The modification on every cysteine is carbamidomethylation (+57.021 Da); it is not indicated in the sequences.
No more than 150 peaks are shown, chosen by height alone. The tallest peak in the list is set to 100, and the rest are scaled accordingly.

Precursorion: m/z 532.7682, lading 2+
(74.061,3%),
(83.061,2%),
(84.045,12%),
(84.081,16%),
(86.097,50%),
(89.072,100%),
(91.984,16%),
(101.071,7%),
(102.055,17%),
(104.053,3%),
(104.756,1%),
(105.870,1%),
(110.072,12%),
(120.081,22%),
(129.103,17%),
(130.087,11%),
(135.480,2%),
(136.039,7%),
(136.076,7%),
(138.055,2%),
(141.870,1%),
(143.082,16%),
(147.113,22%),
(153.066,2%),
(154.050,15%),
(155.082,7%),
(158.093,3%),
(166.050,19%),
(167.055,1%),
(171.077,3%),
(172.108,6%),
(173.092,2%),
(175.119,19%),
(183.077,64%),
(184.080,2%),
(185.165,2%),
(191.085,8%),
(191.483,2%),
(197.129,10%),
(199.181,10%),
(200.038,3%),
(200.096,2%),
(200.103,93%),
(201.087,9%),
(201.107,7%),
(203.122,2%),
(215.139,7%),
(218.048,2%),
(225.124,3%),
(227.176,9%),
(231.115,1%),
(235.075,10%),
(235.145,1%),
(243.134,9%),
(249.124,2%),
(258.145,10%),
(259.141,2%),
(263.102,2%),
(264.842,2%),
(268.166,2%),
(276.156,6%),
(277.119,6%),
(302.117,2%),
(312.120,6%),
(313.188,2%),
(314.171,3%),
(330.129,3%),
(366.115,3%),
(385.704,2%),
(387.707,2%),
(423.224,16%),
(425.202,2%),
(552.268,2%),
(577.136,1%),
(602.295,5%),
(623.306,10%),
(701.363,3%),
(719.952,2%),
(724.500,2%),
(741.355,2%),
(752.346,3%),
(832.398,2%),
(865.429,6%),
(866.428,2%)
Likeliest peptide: AQLEAEFEK (99%)
PTMs: none
Chemical formula: C47H73N11O17
Monoisotopic mass: 1063.5186 Da
Mass error: +3.1 ppm
Neutral mass: 1063.522 Da
Ion assignments: y1 147.113; y2 276.156; y3 423.224; y4 552.268; y5 623.306; y6 752.346; y7 865.429; b2 200.103; b3 313.188; y1-H2O 129.103; y1-NH3 130.087; y2-H2O 258.145; b2-NH3 183.077; b4-NH3 425.202; a2 172.108; internal-EA-CO 173.092; internal-EA 201.087; internal-LE-CO 215.139; internal-LE-H2O 225.124; internal-LE 243.134; internal-EF-CO 249.124; internal-EF 277.119; internal-EAE-H2O 312.120; internal-LEA 314.171; internal-EAE 330.129; Imm-E-H2O 84.045; Imm-K-NH3 84.081; Imm-L/I 86.097; Imm-Q 101.071; Imm-E 102.055; Imm-F 120.081; b2-NH3 isotope 184.080; b2 isotope 201.107; y7 isotope 866.428
Probable second peptide in the scan: SM(ox)MVYYTR (2+), giving y1 175.119; b2 235.075; b3 366.115; y4 602.295; y5 701.363; y6 832.398

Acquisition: Organism of origin: Vibrio anguillarum. The peptides result from digestion with trypsin. Which instrument and fragmentation? Q Exactive and HCD.